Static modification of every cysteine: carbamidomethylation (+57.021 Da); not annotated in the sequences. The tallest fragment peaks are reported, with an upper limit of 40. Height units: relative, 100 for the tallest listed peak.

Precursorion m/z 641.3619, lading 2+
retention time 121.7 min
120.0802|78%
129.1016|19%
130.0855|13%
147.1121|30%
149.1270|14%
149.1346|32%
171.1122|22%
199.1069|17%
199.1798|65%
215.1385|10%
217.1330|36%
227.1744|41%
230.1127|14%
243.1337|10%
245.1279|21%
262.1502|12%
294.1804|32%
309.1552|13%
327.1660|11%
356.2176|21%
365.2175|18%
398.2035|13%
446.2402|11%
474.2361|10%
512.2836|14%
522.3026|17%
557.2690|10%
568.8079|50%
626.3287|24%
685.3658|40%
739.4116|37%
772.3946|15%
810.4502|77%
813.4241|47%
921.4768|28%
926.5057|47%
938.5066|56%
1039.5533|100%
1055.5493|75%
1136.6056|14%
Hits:
1) LLELQYFISR [very strong, 99%]
Chemical formula: C61H96N14O16
Error: -2.8 ppm
Explained intensity: 36%
Bonds covered: 6 of 9
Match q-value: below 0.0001
Protein: Golgi apparatus protein 1 (GLG1, Q92896)
Location: 546-555
Protein's organism: Homo sapiens
Stretches of unproven order: F7-I8, S9-R10
Matched peaks: 120.0802 imm. F, 1055.5493 y8, 199.1798 a2, 813.4241 y6, 926.5057 y7, 227.1744 b2, 685.3658 y5, 356.2176 b3, 522.3026 y4, 262.1502 y2

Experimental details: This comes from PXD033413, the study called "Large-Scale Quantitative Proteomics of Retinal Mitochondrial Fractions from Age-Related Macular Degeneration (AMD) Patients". The material is from Homo sapiens. Protein digestion was performed with trypsin. MS/MS acquired on Orbitrap Fusion Lumos.